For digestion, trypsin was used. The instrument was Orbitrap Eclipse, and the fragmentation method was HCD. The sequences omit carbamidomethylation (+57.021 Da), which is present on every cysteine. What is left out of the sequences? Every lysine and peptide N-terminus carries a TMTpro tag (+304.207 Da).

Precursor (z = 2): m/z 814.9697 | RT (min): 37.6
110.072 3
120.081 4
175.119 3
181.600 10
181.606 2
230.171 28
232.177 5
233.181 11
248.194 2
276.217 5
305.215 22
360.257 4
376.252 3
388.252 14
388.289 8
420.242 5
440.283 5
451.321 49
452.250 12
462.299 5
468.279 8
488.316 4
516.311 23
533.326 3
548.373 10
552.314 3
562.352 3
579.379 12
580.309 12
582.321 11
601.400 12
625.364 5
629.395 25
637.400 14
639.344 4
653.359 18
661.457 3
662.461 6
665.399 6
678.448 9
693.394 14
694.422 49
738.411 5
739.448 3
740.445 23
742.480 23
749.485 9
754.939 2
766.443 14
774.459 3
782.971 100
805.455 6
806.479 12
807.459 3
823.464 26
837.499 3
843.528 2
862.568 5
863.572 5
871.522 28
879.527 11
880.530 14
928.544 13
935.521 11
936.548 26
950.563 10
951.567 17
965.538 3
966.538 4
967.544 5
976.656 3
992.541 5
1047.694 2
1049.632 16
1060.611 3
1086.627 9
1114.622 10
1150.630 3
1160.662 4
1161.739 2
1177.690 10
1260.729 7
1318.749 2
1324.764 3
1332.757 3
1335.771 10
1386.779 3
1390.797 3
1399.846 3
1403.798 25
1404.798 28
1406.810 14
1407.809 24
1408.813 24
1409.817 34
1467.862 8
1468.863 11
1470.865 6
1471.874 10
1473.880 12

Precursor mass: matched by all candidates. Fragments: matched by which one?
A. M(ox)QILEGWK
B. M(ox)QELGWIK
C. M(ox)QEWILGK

Option: A; peptide: M(ox)QILEGWK.

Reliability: 0.99
Fragment annotation: 451.32 [y1]; 637.40 [y2]; 694.42 [y3]; 823.46 [y4]; 936.55 [y5]; 1049.63 [y6]; 1177.69 [y7]; 452.25 [b1]; 580.31 [b2]; 693.39 [b3]; 806.48 [b4]; 935.52 [b5]; 992.54 [b6]; 805.46 [y4-18]; 516.31 [y6-18(2+)]; 1160.66 [y7-17]; 629.40 [b3-64]; 742.48 [b4-64]; 871.52 [b5-64]; 928.54 [b6-64]; 1114.62 [b7-64]; 552.31 [a2]; 665.40 [a3]; 782.97 [parent-64(2+)]; 305.22 [cleaved tag]